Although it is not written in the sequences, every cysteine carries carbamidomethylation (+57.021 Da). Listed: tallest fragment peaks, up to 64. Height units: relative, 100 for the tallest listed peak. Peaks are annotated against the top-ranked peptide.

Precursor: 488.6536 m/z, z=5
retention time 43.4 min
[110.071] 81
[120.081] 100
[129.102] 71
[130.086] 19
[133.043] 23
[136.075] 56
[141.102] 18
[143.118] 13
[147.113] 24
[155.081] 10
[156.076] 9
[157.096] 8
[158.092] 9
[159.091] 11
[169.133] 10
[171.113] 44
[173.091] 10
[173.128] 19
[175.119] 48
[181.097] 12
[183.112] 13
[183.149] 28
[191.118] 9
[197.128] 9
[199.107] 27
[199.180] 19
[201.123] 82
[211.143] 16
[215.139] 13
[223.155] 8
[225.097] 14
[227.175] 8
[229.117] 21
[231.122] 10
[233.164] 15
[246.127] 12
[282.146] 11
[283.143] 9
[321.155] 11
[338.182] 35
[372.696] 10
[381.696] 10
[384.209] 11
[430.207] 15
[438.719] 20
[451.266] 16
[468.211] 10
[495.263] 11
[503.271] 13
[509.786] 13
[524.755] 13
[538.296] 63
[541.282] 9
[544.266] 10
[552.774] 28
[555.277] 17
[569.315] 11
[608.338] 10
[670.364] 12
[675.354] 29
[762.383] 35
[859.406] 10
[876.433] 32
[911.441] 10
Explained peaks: imm. H at 110.071, imm. C(cam) at 133.043, imm. Y at 136.075, TA-18 internal at 155.081, y1-17 at 158.092, a2 at 171.113, TA internal at 173.091, SL-28 internal at 173.128, y1 at 175.119, b2-18 at 181.097, SL-18 internal at 183.112, b2 at 199.107, LL-28 internal at 199.180, SL internal at 201.123, SH internal at 225.097, LL internal at 227.175, LD internal at 229.117, b3-18 at 282.146, y2-17 at 321.155, y2 at 338.182, y6-18^2 at 372.696, y6^2 at 381.696, y7-17^2 at 430.207, y7^2 at 438.719, y3 at 451.266, y8^2 at 495.263, y4 at 538.296, y9-17^2 at 544.266, y9^2 at 552.774, b10^2 at 555.277, y5 at 675.354, y6 at 762.383, y7-17 at 859.406, y7 at 876.433
Candidates:
* PTTALKHAECLLDLNSHSLYR, firm, 99%
Mods: only the fixed ones
Error: -2.5 ppm
Share of listed intensity explained: 62%
Bond coverage: 11 of 20
Measured neutral mass: 2438.232 Da
Stretches of unproven order: P1-T2, T3-C10

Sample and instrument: Sample conditions: run type: standard. The technique used to fragment the peptides was HCD. These are synthetic peptides, not a digest.